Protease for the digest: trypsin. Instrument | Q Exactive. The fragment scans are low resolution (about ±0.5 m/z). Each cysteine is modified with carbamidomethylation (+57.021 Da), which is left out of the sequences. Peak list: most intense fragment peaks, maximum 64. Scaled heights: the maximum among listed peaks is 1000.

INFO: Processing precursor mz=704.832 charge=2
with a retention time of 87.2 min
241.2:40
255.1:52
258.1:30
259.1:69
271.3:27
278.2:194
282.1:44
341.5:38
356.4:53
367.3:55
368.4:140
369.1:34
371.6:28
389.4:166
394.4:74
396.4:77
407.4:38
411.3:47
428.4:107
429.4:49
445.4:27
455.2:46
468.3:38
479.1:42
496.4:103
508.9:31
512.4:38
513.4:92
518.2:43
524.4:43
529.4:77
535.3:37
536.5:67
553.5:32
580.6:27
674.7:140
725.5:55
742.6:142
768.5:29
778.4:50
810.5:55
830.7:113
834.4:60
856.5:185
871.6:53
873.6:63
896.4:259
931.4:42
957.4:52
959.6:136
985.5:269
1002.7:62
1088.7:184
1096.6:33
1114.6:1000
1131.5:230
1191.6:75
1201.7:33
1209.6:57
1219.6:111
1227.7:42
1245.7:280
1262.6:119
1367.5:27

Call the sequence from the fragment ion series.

With a charge of 2+, the precursor at m/z 704.832 amounts to 1407.649 Da as a neutral molecule.

y series from the C-terminal end, starting value H2O + H+ (19.018):
y2 278.2: +259.2 = tentatively C(+57.02) + V, or K/Q + M, order unknown
y3 407.4: +129.2 = E
y? 896.4: +489.0 = a gap, not read here
y? 1209.6: +313.2 = a gap, not read here
Spacing between the final y ion and MH+: 199.1 = tentatively A + K/Q, order unknown

b ions in order from the N-terminus, measured from a proton (1.007):
b2 271.3: +270.3 = tentatively N + R, order unknown
b4 513.4: +242.1 = tentatively E + L/I, or K/Q + N, order unknown
b6 742.6: +229.2 = tentatively D + N, or K/Q + T, order unknown
b7 873.6: +131.0 = M
b9 1131.5: +257.9 = possibly E + E
b10 1262.6: +131.1 = M
The last b ion falls 128.0 short of MH+ minus water, which corresponds to K/Q

Between the cleavages of b 271.3 and y 1209.6, by the precursor mass: 71.2 = A
Between the cleavages of b 873.6 and y 407.4, by the precursor mass: 128.7 = E

Sequence with mass gaps: [199.1]A[242.1][229.2]MEEM(K/Q).

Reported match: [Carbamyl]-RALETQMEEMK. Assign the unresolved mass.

Gap 199.1 -> [Carbamyl]-R (199.107)
Gap 242.1 -> LE (242.127)
Gap 229.2 -> TQ (229.106)
The whole peptide comes to 1407.649 Da, against 1407.649 measured.

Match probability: 0.90
Annotated peaks: 271.3 = b2+; 278.2 = y2+; 356.4 = a3+; 367.3 = b3-NH3+; 389.4 = y6-H2O++ or y3-H2O+; 407.4 = y3+; 428.4 = b7-H2O++; 496.4 = b4-NH3+; 513.4 = b4+; 518.2 = y4-H2O+; 725.5 = b6-NH3+; 742.6 = b6+; 778.4 = y6-NH3+; 856.5 = b7-NH3+; 873.6 = b7+; 896.4 = y7+; 985.5 = b8-NH3+; 1114.6 = b9-NH3+; 1131.5 = b9+; 1191.6 = y10-H2O+; 1209.6 = y10+; 1245.7 = b10-NH3+; 1262.6 = b10+